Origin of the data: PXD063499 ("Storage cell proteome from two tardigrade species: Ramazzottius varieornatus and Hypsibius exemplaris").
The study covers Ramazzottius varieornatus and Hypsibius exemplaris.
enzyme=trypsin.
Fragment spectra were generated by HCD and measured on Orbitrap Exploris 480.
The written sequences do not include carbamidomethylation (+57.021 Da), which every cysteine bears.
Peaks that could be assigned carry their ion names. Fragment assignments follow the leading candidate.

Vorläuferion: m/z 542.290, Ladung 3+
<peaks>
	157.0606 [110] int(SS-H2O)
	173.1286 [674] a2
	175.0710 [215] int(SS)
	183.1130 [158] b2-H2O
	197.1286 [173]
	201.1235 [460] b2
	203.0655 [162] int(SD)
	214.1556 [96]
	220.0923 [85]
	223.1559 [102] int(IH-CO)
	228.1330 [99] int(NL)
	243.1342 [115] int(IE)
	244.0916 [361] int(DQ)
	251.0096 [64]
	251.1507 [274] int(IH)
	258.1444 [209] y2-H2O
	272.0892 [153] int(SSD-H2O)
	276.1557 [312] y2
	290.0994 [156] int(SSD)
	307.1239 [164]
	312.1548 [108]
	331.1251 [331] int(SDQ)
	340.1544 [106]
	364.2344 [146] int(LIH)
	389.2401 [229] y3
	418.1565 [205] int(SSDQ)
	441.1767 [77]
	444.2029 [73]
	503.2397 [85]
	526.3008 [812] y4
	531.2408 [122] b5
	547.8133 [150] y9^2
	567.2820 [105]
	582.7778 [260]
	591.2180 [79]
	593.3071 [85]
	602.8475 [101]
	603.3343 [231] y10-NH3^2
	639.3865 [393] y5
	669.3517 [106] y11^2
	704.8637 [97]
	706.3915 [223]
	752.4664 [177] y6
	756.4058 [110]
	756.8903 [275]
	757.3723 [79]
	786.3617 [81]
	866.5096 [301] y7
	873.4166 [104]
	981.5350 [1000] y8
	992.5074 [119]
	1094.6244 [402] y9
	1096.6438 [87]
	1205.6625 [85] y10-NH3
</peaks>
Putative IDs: {"ISSDQIDNLIHIEK": "very high, 99%"}
Molecular formula: C70H117N19O25; Calculated monoisotopic mass: 1623.8468 Da; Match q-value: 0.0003; Observed mass: 1623.848 Da; Stretches of unproven order: I1-S2, D4-Q5, E13-K14